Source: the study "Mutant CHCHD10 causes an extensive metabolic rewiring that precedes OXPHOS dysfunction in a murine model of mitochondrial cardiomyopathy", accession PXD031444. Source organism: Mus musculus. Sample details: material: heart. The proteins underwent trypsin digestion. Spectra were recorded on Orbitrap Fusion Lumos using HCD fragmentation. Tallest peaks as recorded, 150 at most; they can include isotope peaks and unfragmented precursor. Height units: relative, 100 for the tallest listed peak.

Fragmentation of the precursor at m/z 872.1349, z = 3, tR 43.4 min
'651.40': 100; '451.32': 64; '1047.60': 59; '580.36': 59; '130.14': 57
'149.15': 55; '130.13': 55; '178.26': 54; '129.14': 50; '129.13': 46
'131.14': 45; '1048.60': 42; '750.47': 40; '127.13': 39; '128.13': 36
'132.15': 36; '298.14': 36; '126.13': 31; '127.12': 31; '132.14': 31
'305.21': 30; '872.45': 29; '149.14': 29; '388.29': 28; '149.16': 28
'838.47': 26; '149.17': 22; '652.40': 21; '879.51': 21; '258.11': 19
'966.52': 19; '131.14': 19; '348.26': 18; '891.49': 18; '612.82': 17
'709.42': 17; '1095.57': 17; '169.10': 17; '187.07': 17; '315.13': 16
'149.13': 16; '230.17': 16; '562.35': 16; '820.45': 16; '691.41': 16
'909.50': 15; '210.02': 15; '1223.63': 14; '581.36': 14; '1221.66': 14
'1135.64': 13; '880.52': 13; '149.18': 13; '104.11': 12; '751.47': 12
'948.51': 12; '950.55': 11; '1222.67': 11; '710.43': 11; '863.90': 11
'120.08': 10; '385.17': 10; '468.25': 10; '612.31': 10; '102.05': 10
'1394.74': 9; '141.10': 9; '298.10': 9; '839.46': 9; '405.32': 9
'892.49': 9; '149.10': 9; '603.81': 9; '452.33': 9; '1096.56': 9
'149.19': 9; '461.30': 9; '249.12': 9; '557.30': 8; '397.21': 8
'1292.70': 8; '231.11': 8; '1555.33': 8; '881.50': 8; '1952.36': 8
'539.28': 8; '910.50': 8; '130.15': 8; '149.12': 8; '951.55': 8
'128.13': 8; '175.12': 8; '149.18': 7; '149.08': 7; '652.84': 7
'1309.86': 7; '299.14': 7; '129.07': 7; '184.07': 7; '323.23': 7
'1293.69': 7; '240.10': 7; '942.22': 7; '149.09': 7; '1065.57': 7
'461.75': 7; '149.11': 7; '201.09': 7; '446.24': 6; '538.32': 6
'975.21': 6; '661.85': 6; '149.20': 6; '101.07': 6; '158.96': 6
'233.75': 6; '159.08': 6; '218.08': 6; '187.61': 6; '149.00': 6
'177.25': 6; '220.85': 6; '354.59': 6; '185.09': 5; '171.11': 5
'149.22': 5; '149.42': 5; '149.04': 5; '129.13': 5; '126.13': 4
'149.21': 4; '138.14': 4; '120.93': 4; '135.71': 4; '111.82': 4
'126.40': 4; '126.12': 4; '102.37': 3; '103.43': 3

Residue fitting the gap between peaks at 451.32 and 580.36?
Taking the difference yields 129.04, in agreement with glutamate (E), residue mass 129.04.

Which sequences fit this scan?
EFK[TMTpro]EAGEQVASSPAEVAEK[TMTpro]
How sure: 99%

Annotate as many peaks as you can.
  451.32 y1
  580.36 y2
  651.40 y3
  750.47 y4
  879.51 y5
  950.55 y6
  1047.60 y7
  1221.66 y9
  1292.70 y10
  709.42 b3
  838.47 b4
  909.50 b5
  966.52 b6
  1095.57 b7
  1223.63 b8
  612.31 b8++
  661.85 b9++
  562.35 y2-H2O
  691.41 b3-H2O
  820.45 b4-H2O
  891.49 b5-H2O
  446.24 b5-H2O++
  948.51 b6-H2O
  539.28 b7-H2O++
  652.84 b9-H2O++
  102.05 a1
  249.12 a2
  881.50 a5
  129.07 internal AG
  141.10 internal PA-CO
  159.08 internal AS
  169.10 internal PA
  171.11 internal VA
  185.09 internal SP
  187.07 internal GE
  201.09 internal EA
  240.10 internal EQ-H2O
  258.11 internal EQ
  298.14 internal PAE
  315.13 internal GEQ
  385.17 internal SPAE
  397.21 internal PAEV
  468.25 internal PAEVA
  101.07 immonium Q
  120.08 immonium F
  305.21 tag ion
  126.12 reporter ion
  126.13 reporter ion
  126.13 reporter ion
  127.12 reporter ion
  127.13 reporter ion
  128.13 reporter ion
  128.13 reporter ion
  129.13 reporter ion
  129.13 reporter ion
  129.14 reporter ion
  130.13 reporter ion
  130.14 reporter ion
  130.15 reporter ion
  131.14 reporter ion
  131.14 reporter ion
  132.14 reporter ion
  132.15 reporter ion
  299.14 internal PAE isotope
  452.33 y1 isotope
  581.36 y2 isotope
  652.40 y3 isotope
  710.43 b3 isotope
  751.47 y4 isotope
  839.46 b4 isotope
  880.52 y5 isotope
  910.50 b5 isotope
  951.55 y6 isotope
  1048.60 y7 isotope
  1096.56 b7 isotope
  1222.67 y9 isotope
  1293.69 y10 isotope

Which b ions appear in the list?
b3, b4, b5, b6, b7, b8 and b9.

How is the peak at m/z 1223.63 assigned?
What appears at m/z 1223.63 is b8, namely the first 8 residues (EFKEAGEQ), charge 1+.

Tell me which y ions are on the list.
y1, y2, y3, y4, y5, y6, y7, y9 and y10.

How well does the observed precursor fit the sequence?
The error is +1.7 ppm relative to the theoretical m/z of 872.1334.